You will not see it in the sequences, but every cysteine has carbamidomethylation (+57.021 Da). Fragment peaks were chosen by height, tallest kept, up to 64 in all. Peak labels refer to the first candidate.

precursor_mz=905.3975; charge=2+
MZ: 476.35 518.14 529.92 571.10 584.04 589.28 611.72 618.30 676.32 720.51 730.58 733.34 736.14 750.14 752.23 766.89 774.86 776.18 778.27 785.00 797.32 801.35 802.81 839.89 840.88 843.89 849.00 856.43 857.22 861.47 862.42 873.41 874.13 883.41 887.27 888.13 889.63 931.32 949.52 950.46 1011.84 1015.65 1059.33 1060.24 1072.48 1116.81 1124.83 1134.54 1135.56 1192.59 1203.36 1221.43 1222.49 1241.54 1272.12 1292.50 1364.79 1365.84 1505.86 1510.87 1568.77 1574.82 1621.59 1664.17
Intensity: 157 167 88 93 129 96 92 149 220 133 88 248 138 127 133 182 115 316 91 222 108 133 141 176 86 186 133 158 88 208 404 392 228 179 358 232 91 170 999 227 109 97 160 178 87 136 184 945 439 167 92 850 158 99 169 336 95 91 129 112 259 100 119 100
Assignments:
949.52: y9
1134.54: y11
1221.43: y12
1135.56: y11+i
862.42: y8
1292.50: y13
1568.77: y15
733.34: y7 or b7
950.46: y9+i
785.00: y15(2+)
676.32: b6
861.47: b8
1192.59: b11
518.14: b4
1222.49: y12+i
618.30: y6
720.51: y14(2+)
849.00: y16(2+)
589.28: b5
Peptide call: IQEM(ox)ASGQSEDGDEVAK, probability 0.99
Molecular formula: C71H116N20O33S | Theoretical neutral mass: 1808.7734 Da | Precursor error: +3.9 ppm | Bond coverage: 9 of 16 | Protein match: Stress-induced protein sti1, putative (Tb05.26K5.210, Q57ZX0) | Species: Trypanosoma brucei | Order not fixed by the main ion series: G7-Q8, E10-D11, G12-K17

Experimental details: The analysed material came from Trypanosoma brucei. Recorded for this sample: material: cell lysate; treatment: affinity pull-down with TbUMSBP2 bait; extract: high-salt eluate, SDS-PAGE gel band, tryptic digest. The enzyme used for digestion was trypsin. Instrument = LTQ Orbitrap; fragmentation = CID. Fragment masses are of low resolution, good to about 0.5 m/z.